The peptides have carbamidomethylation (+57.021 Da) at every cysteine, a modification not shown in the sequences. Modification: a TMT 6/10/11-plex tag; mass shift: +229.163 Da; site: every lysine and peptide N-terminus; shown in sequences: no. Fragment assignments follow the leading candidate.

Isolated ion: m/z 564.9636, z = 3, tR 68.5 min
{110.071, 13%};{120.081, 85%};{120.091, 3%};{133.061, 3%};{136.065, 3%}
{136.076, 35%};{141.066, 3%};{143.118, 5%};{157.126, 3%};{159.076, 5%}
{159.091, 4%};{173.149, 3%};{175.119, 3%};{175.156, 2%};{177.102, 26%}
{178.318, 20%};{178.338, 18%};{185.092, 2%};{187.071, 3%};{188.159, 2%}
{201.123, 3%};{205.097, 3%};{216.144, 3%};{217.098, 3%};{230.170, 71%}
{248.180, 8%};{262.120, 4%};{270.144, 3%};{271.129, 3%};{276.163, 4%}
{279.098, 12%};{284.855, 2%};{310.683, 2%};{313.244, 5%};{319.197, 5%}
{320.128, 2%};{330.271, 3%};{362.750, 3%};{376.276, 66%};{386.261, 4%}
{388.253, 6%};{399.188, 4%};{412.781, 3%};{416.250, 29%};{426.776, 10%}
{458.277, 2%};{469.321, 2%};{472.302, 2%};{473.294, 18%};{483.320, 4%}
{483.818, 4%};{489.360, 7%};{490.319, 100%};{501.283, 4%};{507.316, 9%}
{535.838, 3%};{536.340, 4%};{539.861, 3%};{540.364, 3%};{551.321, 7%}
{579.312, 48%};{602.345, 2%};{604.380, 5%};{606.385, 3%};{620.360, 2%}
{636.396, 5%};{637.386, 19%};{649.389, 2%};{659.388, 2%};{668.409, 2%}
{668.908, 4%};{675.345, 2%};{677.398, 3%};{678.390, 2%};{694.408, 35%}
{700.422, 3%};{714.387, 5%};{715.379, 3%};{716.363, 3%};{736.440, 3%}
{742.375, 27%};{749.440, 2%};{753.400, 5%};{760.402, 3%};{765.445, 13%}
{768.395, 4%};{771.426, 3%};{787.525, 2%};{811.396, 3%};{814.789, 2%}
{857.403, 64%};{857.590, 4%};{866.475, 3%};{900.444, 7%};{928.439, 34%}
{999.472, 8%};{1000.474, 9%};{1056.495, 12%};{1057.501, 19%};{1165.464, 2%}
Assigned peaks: 376.276: y1 | 490.319: y2 | 637.386: y3 | 319.197: y3++ | 694.408: y4 | 765.445: y5 | 416.250: b1 | 579.312: b2 | 742.375: b3 | 857.403: b4 | 928.439: b5 | 999.472: b6 | 1056.495: b7 | 473.294: y2-NH3 | 620.360: y3-NH3 | 310.683: y3-NH3++ | 388.253: a1 | 551.321: a2 | 714.387: a3 | 900.444: a5 | 159.076: N[Deamidated]A-CO internal | 177.102: GF-CO internal | 187.071: N[Deamidated]A internal | 205.097: GF internal | 262.120: FN internal | 279.098: YN[Deamidated] internal | 120.081: immonium F | 136.076: immonium Y | 159.091: immonium W | 230.170: tag ion | 1000.474: b6 13C
Proposed sequence: WYYN[Deamidated]AAGFNK
How sure: very high
Calculated mass: 1691.8713 Da | Error: -1.4 ppm | Cleavages seen: 9 of 9 | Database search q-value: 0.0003 | Protein match: Cytochrome b-c1 complex subunit 7 (UQCRB, P14927) | Protein positions: 20-29 | Neutral mass: 1691.869 Da

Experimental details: Source organism: Homo sapiens. The study tests whether reduced nicotinamide mononucleotide (NMNH) raises NAD+ and NADH more strongly than NMN and how it affects glycolysis, the TCA cycle and cell growth. Proteomics of human cultured cells treated with NMNH or control used TMT sixplex labelling, so each run holds a mix of conditions, apparently split into HPLC fractions. Recorded for this sample: material: cultured cells. Digestion protease: trypsin. Mass spectrometer Orbitrap Fusion Lumos, fragmentation HCD.